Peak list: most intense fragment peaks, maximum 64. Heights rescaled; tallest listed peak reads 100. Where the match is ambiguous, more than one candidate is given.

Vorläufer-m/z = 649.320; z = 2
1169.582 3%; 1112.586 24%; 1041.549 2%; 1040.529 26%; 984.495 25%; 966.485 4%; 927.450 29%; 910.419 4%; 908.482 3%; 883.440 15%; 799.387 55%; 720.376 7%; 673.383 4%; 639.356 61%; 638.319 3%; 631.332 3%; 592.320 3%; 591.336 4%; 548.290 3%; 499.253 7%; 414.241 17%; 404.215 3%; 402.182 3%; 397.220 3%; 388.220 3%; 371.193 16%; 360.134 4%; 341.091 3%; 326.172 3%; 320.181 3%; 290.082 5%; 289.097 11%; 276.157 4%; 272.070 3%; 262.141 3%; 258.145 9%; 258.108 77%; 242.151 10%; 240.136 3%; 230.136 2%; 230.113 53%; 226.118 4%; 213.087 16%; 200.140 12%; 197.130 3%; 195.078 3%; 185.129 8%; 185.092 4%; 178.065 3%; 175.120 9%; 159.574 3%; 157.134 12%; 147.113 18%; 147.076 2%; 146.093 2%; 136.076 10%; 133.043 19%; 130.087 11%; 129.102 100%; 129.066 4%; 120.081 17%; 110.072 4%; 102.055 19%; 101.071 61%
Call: (+57.02)-AELQC(+57.02)PQPAAR [85%]; alternatively something else [15%]
Modified residues: carbamidomethylation on the N-terminus and carbamidomethylation on C5 | Monoisotopic mass: 1296.6245 Da | Share of listed intensity explained: 57% | Cleavages seen: 7 of 10 | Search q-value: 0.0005 | Protein match: Complement C3 (C3, P01024) | Species: Homo sapiens | Precursor neutral mass: 1296.625 Da | Residues whose order the peaks leave open: P6-Q7, P8-A10
Fragment assignments:
  258.11 b2
  639.36 y6
  101.07 a1
  799.39 y7
  230.11 a2
  927.45 y8
  1040.53 y9
  102.06 imm. E
  133.04 imm. C(cam)
  414.24 y4
  371.19 b3
  289.10 int(QC(+57.02))
  242.15 int(LQ)
  175.12 y1
  499.25 b4
  129.07 b1
  226.12 int(PQ)
  910.42 y8-NH3
  240.14 int(PAA)
  320.18 y6++
  397.22 y4-NH3
  402.18 int(LQC(+57.02))
  1169.58 y10

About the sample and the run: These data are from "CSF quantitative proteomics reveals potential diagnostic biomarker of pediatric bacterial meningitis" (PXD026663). Biological source: Homo sapiens. Conditions of this sample: material: cerebrospinal fluid. Digestion was done with trypsin. Analysis was carried out on Q Exactive. Fragment m/z values are singly charged equivalents where a charge could be assigned, and as recorded otherwise.